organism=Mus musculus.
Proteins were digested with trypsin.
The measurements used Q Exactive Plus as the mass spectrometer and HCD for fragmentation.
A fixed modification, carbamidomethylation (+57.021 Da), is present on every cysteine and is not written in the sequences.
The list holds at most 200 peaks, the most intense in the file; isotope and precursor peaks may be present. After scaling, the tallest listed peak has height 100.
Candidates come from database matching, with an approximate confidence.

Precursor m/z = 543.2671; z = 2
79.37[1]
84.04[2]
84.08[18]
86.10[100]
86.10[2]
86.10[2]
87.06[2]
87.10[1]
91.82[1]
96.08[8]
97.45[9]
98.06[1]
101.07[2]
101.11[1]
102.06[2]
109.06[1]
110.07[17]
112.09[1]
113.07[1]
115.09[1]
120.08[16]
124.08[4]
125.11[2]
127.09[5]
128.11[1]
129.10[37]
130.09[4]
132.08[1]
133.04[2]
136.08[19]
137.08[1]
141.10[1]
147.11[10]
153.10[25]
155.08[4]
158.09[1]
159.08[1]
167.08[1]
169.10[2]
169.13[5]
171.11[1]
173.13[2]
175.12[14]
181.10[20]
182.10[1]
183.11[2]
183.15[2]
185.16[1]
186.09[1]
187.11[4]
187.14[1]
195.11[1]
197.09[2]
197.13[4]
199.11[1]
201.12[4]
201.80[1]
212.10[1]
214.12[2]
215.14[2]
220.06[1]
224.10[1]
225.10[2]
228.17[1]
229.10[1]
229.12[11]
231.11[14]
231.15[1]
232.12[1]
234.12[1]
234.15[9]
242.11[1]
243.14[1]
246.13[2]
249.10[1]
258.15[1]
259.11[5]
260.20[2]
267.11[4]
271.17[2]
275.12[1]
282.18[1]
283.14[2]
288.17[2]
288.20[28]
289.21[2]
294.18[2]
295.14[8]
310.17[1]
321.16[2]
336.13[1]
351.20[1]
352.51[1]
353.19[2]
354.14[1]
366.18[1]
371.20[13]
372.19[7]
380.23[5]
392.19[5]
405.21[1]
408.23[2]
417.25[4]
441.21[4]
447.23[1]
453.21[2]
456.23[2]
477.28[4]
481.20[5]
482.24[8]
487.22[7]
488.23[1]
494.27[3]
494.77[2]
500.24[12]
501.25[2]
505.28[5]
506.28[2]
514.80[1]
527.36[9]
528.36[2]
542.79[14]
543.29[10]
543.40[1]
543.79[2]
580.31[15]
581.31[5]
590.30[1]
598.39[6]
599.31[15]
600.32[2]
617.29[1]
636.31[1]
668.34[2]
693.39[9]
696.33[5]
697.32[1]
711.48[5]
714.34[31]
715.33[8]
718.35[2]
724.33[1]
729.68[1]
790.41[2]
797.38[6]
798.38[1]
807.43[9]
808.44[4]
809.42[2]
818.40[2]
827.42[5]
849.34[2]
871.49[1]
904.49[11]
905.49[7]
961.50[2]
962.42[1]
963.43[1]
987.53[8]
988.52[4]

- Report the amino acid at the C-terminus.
  Residue: lysine (K).

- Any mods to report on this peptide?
  Yes, specifically cyclisation to pyroglutamate on the N-terminus.

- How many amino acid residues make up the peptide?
  Peptide length = 9 residues.

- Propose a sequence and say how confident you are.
    [Gln->pyro-Glu]-QFLDVEHSK - very strong, 99%

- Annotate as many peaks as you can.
  147.11 [y1 +K], 234.15 [y2 +S], 371.20 [y3 +H], 500.24 [y4 +E], 599.31 [y5 +V], 714.34 [y6 +D], 827.42 [y7 +L], 259.11 [b2 +[Gln->pyro-Glu]-QF], 372.19 [b3 +L], 487.22 [b4 +D], 129.10 [y1-H2O], 130.09 [y1-NH3], 353.19 [y3-H2O], 482.24 [y4-H2O], 242.11 [y4-NH3++], 696.33 [y6-H2O], 405.21 [y7-H2O++], 84.04 [a1], 231.11 [a2], 201.12 [int. LD-CO], 225.10 [int. HS], 229.12 [int. LD], 249.10 [int. EH-H2O], 267.11 [int. EH], 336.13 [int. EHS-H2O], 354.14 [int. EHS], 366.18 [int. VEH], 453.21 [int. VEHS], 481.20 [int. DVEH], 84.08 [Imm-K-NH3], 86.10 [Imm-L/I], 101.07 [Imm-Q], 101.11 [Imm-K], 102.06 [Imm-E], 110.07 [Imm-H], 120.08 [Imm-F], 232.12 [a2 isotope], 488.23 [b4 isotope], 501.25 [y4 isotope], 600.32 [y5 isotope], 697.32 [y6-H2O isotope]

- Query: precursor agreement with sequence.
  Calculated m/z: 543.2667; error: +0.7 ppm.

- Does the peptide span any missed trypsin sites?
  Missed cleavages: none.

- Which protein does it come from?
  Fatty acid synthase (Fasn, P19096), residues 2367 to 2375.

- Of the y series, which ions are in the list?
  y1, y2, y3, y4, y5, y6 and y7.